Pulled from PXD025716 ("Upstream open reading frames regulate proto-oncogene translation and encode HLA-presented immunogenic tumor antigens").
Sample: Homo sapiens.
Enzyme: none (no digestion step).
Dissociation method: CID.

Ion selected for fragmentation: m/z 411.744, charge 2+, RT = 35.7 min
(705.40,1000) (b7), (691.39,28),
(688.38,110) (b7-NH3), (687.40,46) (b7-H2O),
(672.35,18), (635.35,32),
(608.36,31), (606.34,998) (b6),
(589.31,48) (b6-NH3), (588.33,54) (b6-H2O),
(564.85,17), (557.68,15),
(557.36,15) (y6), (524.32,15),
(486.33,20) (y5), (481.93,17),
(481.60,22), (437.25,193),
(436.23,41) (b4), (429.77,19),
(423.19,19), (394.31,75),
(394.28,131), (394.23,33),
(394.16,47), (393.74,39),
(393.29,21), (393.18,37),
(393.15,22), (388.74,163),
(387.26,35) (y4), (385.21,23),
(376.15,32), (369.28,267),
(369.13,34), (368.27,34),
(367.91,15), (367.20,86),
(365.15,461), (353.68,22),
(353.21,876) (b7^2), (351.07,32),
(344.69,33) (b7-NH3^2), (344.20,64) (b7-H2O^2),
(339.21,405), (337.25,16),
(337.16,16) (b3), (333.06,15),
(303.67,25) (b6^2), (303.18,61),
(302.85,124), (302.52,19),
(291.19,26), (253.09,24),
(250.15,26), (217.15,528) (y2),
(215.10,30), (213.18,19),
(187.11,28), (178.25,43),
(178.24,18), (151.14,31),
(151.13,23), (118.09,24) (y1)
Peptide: QHAVGIVV
Reliability: 99%
Theoretical neutral mass: 821.4759 Da | Matched intensity: 57% | Cleavages seen: 5 of 7 | Source protein: Large ribosomal subunit protein eL21 (RPL21, P46778) | Organism: Homo sapiens | Precursor neutral mass: 821.473 Da